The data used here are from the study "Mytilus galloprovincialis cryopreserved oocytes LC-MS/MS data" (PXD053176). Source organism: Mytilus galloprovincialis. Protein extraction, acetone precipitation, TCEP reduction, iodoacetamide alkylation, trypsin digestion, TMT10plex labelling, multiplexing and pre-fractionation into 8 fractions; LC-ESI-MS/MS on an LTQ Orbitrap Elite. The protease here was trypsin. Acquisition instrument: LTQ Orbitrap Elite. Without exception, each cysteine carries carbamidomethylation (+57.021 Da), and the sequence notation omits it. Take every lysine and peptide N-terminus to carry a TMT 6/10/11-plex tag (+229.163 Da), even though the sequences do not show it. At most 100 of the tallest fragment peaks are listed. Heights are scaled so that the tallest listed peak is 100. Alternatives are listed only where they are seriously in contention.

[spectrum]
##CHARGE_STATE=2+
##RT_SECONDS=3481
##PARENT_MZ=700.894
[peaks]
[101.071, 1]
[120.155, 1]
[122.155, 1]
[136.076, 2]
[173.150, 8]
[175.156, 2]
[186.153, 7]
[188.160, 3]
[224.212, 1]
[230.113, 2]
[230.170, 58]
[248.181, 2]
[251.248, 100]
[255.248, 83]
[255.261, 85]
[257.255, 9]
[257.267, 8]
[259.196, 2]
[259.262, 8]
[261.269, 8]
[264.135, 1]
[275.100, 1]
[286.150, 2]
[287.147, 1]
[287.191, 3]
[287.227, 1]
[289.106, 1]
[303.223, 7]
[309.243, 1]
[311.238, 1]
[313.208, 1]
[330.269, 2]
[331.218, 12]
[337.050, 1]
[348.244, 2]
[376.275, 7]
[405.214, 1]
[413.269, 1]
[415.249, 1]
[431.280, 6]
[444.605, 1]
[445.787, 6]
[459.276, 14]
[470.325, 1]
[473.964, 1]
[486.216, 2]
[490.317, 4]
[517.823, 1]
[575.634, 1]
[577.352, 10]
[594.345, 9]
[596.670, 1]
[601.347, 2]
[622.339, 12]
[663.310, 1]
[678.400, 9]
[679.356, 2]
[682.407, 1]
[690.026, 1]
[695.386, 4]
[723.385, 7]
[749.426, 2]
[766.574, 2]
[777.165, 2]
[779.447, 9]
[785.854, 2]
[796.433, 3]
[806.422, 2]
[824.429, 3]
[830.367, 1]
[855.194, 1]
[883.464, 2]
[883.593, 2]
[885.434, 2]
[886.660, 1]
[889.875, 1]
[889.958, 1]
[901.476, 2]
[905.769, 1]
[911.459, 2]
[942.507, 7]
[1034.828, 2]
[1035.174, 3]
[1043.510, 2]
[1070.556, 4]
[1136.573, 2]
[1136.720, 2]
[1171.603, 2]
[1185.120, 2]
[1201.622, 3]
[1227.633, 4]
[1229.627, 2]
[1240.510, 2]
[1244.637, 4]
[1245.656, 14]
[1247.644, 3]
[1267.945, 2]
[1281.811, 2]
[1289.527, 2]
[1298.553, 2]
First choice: TQYTTSNK 99%
Chemical formula: C55[13C]8H103N13[15N]2O20 | Matched intensity: 29% | Bond coverage: 7 of 7 | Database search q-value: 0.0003 | Neutral mass: 1399.773 Da | Order not fixed by the main ion series: none
Explained peaks: y1 at 376.275, y2 at 490.317, y3 at 577.352, y4 at 678.400, y5 at 779.447, y6 at 942.507, y7 at 1070.556, b1 at 331.218, b2 at 459.276, b3 at 622.339, b4 at 723.385, b5 at 824.429, b6 at 911.459, b5-18 at 806.422, a1 at 303.223, a2 at 431.280, a3 at 594.345, imm Q at 101.071, imm Y at 136.076, whole tag at 230.170